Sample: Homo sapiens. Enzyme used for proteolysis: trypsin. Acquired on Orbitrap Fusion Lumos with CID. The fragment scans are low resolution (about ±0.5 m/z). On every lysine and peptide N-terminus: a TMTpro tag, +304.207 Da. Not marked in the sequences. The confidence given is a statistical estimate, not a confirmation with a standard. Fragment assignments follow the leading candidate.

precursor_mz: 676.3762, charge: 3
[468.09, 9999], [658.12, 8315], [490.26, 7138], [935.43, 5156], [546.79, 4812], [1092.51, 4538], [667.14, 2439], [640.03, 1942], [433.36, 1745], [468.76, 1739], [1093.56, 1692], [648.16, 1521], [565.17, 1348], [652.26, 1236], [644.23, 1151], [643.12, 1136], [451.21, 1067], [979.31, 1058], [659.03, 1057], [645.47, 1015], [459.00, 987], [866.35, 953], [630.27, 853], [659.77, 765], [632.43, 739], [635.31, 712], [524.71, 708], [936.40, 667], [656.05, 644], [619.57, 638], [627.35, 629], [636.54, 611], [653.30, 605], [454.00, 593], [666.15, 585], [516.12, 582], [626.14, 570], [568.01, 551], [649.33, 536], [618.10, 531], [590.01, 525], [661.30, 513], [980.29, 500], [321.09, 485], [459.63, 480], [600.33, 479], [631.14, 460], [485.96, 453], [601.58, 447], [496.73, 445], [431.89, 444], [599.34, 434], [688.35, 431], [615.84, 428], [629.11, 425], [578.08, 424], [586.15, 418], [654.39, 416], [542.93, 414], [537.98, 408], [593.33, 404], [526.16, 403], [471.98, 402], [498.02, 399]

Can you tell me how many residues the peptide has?
It has 13 residues.

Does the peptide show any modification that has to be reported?
Nope.

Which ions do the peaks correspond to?
y1 451.21, y2 565.17, y3 652.26, y6 935.43, y6^2 468.09, y7^2 524.71, b5 866.35, b6 979.31, b6^2 490.26, b7 1092.51, b7^2 546.79, b10^2 688.35, y3 M+1 653.30, y6 M+1 936.40, b6 M+1 980.29, b7 M+1 1093.56

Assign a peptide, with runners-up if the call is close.
* GPMFELLPGESNK | confident

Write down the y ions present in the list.
y1, y2, y3, y6 and y7.